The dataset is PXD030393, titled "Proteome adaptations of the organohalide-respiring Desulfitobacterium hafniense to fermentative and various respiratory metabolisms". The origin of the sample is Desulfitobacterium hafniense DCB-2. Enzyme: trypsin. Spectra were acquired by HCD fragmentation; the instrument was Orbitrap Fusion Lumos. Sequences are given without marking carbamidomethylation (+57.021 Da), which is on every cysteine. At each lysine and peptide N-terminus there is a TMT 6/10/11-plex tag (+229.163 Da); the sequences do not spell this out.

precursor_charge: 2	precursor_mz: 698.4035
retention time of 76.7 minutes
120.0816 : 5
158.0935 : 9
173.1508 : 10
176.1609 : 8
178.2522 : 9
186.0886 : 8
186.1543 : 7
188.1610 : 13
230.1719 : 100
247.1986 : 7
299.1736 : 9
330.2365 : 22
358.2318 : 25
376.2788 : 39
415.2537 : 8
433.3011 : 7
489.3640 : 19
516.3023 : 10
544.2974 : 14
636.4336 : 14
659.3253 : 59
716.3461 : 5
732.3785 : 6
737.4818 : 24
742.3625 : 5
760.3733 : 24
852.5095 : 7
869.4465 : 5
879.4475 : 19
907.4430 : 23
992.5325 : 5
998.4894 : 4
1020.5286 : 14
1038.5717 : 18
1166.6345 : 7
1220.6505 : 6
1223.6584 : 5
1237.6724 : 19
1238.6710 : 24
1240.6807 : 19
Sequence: QGEDTFLK 0.99
Formula: C57[13C]8H104N12[15N]2O19
Monoisotopic mass: 1394.7811 Da
Precursor mass error: +8.1 ppm
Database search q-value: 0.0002
Source protein: Propeptide PepSY amd peptidase M4 (Dhaf_1316, B8G254)
Protein positions: 510-517
Organism: Desulfitobacterium hafniense
Fragment assignments:
mz,ion
120.08,immonium F
230.17,tag ion
330.24,a1
358.23,b1
376.28,y1
415.25,b2
489.36,y2
516.30,a3
544.30,b3
636.43,y3
659.33,b4
732.38,a5
737.48,y4
742.36,b5-18
760.37,b5
852.51,y5
879.45,a6
907.44,b6
992.53,a7
1020.53,b7
1038.57,y7